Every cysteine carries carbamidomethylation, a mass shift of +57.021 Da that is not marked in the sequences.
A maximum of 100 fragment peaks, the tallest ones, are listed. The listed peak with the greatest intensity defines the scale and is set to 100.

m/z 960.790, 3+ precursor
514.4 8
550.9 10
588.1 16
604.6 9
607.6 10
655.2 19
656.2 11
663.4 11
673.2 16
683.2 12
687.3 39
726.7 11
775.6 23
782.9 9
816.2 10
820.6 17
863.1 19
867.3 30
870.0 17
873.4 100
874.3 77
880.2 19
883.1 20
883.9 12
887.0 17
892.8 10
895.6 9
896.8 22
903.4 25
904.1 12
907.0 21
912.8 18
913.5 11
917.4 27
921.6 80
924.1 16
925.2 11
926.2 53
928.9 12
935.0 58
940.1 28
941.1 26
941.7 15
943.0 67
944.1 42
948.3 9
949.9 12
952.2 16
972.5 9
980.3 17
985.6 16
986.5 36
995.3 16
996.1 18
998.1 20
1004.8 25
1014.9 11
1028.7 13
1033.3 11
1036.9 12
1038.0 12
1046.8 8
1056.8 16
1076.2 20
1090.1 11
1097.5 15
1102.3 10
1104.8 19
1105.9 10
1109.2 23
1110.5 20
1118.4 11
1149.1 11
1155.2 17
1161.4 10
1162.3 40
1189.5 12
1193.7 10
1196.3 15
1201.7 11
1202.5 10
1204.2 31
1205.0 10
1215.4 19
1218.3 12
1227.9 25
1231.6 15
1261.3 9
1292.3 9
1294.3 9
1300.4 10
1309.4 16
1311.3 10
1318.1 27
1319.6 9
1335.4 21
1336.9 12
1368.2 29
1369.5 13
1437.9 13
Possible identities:
1) ETNTNITEDGIEDSFDLLGEVNEVVK	probable
Molecular formula: C122H194N30O50
Calculated mass: 2879.3560 Da
From protein: Coatomer subunit beta' (PIBRA_LOCUS14484, A0A9P0XHF9)
Residues: 505-530
Fragment ions: 588.1 -> y5; 673.2 -> b6; 687.3 -> y6; 816.2 -> y7; 873.4 -> y8; 903.4 -> b8 or y16++; 986.5 -> y9; 1097.5 -> b20++; 1104.8 -> y20++; 1204.2 -> b22++; 1218.3 -> y22++; 1318.1 -> b24++

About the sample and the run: Taxon: Pieris rapae rapae. The study characterizes the sperm proteome of the Cabbage White butterfly, comparing fertilizing eupyrene sperm with anucleate apyrene sperm. Sperm morphs were separated by panning from wild-caught adult males, pooled three males per biological replicate (six per morph), and analyzed label-free with technical replicates. Sample details: health: wild-caught adult male. The enzyme used for digestion was trypsin. The instrument was Orbitrap Fusion Lumos, and the fragmentation method was CID. Expect fragment mass errors of up to 0.5 m/z.